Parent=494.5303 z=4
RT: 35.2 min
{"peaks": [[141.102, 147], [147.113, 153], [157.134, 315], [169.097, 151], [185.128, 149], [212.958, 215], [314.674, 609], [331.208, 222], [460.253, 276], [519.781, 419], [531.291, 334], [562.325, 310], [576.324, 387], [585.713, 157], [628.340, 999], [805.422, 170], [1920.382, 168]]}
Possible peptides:
1) AAKPTKPAASDLPVPAEGVR [90%]
Modified residues: none; Molecular formula: C87H147N25O27; Theoretical neutral mass: 1974.0898 Da; Precursor error: +1.1 ppm; Intensity explained: 68%; Bonds covered: 6 of 19; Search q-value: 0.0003; Residues whose order the peaks leave open: A1-D11, P13-V14, G18-R20
Peaks accounted for: 331.208 y3, 460.253 y4, 531.291 y5, 628.340 y6, 314.674 y6^2+, 519.781 b11^2+, 576.324 b12^2+, 141.102 int. PA-CO, 169.097 int. PA

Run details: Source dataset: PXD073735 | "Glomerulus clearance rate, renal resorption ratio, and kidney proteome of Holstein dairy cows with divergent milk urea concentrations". The sample under study is from Bos taurus. Sample details: strain: German Holstein; material: kidney cortex and medulla; medium: total mixed ration, 15% crude protein. Peptides were generated by digestion with trypsin. The peptides were measured on Q Exactive HF.